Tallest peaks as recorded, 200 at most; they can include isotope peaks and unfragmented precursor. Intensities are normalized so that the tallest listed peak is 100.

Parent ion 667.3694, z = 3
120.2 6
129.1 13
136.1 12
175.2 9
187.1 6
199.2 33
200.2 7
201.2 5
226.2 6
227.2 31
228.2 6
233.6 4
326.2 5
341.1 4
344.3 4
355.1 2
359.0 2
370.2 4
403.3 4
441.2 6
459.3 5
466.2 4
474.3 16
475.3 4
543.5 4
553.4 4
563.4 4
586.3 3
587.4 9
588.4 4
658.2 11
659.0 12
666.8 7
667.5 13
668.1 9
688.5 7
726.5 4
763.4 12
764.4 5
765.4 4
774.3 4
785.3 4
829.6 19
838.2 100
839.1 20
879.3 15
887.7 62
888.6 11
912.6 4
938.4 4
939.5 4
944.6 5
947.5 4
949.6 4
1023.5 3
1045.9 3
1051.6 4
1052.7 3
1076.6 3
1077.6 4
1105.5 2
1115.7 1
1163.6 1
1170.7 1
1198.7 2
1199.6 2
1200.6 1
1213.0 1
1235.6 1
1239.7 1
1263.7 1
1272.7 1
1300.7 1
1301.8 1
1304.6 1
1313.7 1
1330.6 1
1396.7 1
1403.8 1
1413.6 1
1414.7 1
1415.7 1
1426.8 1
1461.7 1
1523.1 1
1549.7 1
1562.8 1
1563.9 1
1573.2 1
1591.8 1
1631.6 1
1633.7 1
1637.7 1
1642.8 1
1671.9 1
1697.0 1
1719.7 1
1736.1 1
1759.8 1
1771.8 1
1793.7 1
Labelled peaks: 838.2 y14²⁺ | 887.7 y15²⁺ | 199.2 a2 | 227.2 b2 | 474.3 y4 | 879.3 y15-NH3²⁺ | 587.4 y5 | 175.2 y1 | 688.5 y6 | 120.2 immonium F | 326.2 b3 | 1051.6 b9 | 403.3 y3 | 949.6 y8 | 588.4 y5 M+1 | 938.4 b8 | 1052.7 b9 M+1 | 1198.7 b10
Peptide matches:
1. LIVPERETLFNTLANNR	99%
Modified residues: none | Error: +0.6 ppm | Matched intensity: 52% | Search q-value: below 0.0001 | Precursor neutral mass: 1999.086 Da

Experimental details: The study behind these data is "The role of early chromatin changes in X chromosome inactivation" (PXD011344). Organism: Mus musculus. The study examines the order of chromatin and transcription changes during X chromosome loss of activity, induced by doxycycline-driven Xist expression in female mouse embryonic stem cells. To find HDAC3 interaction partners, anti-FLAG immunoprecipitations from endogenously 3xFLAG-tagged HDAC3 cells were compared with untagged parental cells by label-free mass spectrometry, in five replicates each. Sample details: strain: TX1072 female embryonic stem cell line or derived clone; material: embryonic stem cell nuclear extract; extract: anti-FLAG immunoprecipitation, on-bead digest. The peptides result from digestion with trypsin. Fragmentation: HCD; instrument: Orbitrap Fusion. Fragments were measured at unit resolution, so match them within 0.5 m/z.